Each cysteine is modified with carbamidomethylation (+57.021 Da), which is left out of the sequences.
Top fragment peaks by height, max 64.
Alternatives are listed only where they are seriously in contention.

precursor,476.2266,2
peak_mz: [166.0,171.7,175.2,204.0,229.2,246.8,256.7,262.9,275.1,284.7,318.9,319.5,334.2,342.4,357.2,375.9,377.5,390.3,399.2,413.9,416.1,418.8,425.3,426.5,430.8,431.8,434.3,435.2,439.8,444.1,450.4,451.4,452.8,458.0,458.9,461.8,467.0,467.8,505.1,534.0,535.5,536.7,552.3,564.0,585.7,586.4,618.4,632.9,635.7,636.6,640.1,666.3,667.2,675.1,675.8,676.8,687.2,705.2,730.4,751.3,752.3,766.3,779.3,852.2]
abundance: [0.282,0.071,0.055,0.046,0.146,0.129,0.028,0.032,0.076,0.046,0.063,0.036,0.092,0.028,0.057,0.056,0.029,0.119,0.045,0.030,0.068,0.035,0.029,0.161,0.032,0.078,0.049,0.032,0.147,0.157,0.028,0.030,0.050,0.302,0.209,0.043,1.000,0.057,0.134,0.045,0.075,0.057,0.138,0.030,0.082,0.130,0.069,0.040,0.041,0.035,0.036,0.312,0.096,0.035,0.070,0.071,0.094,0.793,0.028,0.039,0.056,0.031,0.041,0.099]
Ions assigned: 467.0 [p-H2O^2], 705.2 [y7], 426.5 [y8^2], 505.1 [y5], 246.8 [b2], 852.2 [y8], 687.2 [y7-H2O], 334.2 [b3], 416.1 [y4-H2O], 318.9 [y3], 204.0 [y2]
Ranking:
1. VM(ox)SIADDGK: 0.99
PTMs: oxidation on M2
Error: +0.8 ppm
Intensity explained: 40%
Backbone bonds with an ion: 6 of 8
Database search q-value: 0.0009
Source protein: S1 RNA binding domain protein (C8U37_10341, A0A2T5IPA4)
Organism: Trichococcus patagoniensis
Measured neutral mass: 950.439 Da
Residues the ladder does not order: A5-D6, G8-K9

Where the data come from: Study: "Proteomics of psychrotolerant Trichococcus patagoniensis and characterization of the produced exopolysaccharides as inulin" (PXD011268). Sample organism: Trichococcus patagoniensis. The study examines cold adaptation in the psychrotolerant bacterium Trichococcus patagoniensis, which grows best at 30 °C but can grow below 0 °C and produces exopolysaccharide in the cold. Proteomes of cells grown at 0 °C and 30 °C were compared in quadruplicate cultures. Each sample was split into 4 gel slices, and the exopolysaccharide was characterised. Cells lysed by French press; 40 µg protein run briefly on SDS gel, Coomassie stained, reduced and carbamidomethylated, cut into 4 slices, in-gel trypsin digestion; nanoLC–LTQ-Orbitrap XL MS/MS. Proteins were proteolysed with trypsin. The data were collected using CID fragmentation. The fragment scans are low resolution (about ±0.5 m/z).